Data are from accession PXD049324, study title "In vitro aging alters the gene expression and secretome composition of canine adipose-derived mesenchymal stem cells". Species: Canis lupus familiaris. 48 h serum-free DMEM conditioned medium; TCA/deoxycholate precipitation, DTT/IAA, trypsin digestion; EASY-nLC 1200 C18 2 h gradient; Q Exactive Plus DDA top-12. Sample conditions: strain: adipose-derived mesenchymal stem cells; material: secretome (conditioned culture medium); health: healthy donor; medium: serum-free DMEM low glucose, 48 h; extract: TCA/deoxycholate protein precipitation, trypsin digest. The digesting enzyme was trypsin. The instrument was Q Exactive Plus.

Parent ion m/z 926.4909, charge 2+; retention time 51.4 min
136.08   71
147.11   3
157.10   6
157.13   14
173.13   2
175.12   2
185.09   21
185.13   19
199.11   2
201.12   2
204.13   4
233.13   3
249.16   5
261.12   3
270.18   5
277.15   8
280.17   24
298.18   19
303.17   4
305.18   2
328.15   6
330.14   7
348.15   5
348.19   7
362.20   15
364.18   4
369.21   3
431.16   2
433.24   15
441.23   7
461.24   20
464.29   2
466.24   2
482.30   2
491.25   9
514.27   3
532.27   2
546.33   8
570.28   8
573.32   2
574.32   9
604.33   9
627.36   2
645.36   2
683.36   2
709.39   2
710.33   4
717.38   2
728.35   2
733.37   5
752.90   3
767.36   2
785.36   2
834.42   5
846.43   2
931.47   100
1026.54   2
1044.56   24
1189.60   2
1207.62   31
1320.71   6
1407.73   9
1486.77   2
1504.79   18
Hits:
1. ALYPSIYLPTELEGTGK, near certain
Modifications: none | Precursor error: +0.4 ppm | Bonds covered: 15 of 16 | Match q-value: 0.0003 | Stretches of unproven order: A1-L2
Ions assigned:
ion	m/z
Imm-Y	136.08
y1	147.11
internal PS-CO	157.10
a2	157.13
internal SI-CO	173.13
internal PS	185.09
b2	185.13
internal PT	199.11
internal SI	201.12
y2	204.13
internal YP-CO	233.13
internal LY-CO	249.16
internal YP	261.12
internal LY	277.15
internal PSI-H2O	280.17
internal PSI	298.18
y3	305.18
internal PTE	328.15
internal YPS-H2O	330.14
internal YPS	348.15
b3	348.19
y4	362.20
internal SIY	364.18
internal LPTE	441.23
internal LYPS	461.24
y9++	466.24
y5	491.25
b5-H2O	514.27
b5	532.27
internal PTELE	570.28
internal PSIYL	574.32
y6	604.33
b6	645.36
y7	733.37
y14++	752.90
y8	834.42
y9	931.47
y10-H2O	1026.54
y10	1044.56
y11-H2O	1189.60
y11	1207.62
y12	1320.71
y13	1407.73
y14-H2O	1486.77
y14	1504.79